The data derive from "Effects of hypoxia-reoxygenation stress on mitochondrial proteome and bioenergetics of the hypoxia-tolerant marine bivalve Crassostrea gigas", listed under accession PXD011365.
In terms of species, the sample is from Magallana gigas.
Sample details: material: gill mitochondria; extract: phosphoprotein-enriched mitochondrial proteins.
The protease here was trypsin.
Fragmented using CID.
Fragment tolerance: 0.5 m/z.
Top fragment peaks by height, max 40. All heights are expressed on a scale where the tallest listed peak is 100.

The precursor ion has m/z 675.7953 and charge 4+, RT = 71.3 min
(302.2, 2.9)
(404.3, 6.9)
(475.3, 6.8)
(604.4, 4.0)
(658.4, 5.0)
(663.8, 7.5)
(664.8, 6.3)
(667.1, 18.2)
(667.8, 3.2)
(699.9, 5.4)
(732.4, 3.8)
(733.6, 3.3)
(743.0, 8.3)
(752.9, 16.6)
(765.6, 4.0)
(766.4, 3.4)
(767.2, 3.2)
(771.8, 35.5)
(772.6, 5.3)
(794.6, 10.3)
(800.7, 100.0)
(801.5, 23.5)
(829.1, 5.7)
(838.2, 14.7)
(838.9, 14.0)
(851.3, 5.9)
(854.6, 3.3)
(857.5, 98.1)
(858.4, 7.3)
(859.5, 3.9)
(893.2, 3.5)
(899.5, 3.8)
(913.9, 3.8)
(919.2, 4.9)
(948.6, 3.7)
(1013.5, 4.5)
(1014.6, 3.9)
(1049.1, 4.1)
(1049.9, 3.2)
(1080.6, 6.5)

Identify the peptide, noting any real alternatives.
MGISGPEGHEMC(+57.02)RPEEVEAEATQR [90%]

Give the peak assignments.
302.2 b3+; 404.3 y3+; 475.3 y4+; 604.4 y5+; 743.0 b20+++; 771.8 y20+++; 800.7 y21+++; 838.2 y22+++; 857.5 y23+++; 899.5 b16++; 1013.5 b18++; 1049.1 b19++

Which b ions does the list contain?
b3, b16, b18, b19 and b20.